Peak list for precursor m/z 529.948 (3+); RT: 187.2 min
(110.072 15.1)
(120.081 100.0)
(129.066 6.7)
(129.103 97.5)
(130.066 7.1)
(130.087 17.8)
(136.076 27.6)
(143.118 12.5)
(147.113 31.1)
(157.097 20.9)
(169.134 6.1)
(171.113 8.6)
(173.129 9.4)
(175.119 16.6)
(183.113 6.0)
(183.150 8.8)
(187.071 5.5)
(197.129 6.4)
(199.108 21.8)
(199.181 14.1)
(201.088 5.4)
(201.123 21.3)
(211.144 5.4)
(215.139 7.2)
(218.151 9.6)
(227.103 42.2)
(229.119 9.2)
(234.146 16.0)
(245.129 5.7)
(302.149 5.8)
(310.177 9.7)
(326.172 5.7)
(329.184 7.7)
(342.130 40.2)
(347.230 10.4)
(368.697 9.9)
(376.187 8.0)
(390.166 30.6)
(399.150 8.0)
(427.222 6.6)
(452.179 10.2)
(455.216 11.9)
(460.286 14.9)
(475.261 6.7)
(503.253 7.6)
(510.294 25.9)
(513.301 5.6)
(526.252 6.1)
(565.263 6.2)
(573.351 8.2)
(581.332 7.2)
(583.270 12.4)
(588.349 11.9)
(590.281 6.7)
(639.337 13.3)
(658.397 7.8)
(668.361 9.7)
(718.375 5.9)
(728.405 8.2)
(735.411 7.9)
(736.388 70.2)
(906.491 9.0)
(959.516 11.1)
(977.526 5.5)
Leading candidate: GVPEDLAGLPEYLSK 99%
Monoisotopic mass: 1586.8192 Da; Matched intensity: 50%; Order not fixed by the main ion series: G1-V2, P3-L6, G8-L9
Peak assignments: 129.103 [a2], 130.087 [y1-NH3], 136.076 [immonium Y], 147.113 [y1], 157.097 [b2], 234.146 [y2], 326.172 [internal VPE], 342.130 [internal PED], 347.230 [y3], 368.697 [y6++], 390.166 [internal PEY], 455.216 [internal PEDL], 503.253 [internal LPEY], 510.294 [y4], 526.252 [internal PEDLA], 583.270 [internal PEDLAG], 590.281 [internal PEYLS], 639.337 [y5], 718.375 [y6-H2O], 736.388 [y6], 906.491 [y8], 959.516 [y9-H2O], 977.526 [y9]

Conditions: Taxon: Homo sapiens. Recorded for this sample: material: cell line; strain: HEYA8. The protein sample was treated with trypsin for digestion. Method used for fragmentation: HCD.